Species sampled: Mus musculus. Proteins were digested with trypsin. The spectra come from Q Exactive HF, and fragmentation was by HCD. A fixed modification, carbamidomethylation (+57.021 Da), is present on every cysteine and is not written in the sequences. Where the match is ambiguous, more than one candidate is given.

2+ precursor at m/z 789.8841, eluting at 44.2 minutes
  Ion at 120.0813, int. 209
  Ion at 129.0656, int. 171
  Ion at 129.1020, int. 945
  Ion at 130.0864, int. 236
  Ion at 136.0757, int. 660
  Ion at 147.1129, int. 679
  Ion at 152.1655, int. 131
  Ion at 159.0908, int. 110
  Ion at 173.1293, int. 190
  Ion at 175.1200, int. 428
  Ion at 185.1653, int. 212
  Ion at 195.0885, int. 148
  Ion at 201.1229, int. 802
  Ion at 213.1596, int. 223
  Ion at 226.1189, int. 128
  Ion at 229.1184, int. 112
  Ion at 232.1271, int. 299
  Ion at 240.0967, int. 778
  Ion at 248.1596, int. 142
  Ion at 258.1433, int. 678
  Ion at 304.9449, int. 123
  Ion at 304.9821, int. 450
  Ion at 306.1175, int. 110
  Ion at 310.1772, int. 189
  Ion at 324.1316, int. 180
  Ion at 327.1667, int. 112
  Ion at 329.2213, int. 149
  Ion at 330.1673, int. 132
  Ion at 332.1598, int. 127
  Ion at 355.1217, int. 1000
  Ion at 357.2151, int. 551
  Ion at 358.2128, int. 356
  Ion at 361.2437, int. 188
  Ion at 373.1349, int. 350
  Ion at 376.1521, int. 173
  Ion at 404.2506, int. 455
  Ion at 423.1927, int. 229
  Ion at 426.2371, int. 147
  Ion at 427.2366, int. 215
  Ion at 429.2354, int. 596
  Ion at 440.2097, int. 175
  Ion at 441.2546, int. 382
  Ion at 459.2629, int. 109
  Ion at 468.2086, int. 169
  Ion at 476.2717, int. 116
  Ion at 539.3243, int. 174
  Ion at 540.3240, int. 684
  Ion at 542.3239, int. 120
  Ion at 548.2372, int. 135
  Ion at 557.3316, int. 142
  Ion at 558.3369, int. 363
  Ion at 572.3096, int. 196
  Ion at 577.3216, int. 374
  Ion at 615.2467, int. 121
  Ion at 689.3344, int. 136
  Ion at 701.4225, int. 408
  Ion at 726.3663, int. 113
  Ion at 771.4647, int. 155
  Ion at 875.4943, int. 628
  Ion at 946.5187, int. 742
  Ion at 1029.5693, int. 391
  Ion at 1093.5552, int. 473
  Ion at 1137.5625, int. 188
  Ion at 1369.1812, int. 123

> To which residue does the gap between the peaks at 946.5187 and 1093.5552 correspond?
Observed difference: 147.0365. Matching residue: methionine (M) with oxidation. Residue mass: 147.0354.

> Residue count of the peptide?
15 residues long.

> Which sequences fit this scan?
1. EQDIM[Oxidation]ASSPSLSGIK - 0.99

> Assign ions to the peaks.
355.1217: b(3)-18; 129.1020: y(1)-18; 240.0967: b(2)-18; 946.5187: y(10); 147.1129: y(1); 258.1433: LSG internal; 429.2354: y(9)-18^2; 1093.5552: y(11); 404.2506: y(4); 701.4225: y(7); 373.1349: b(3); 130.0864: y(1)-17; 376.1521: DIM[Oxidation] internal; 468.2086: b(4)-18; 615.2467: b(5)-18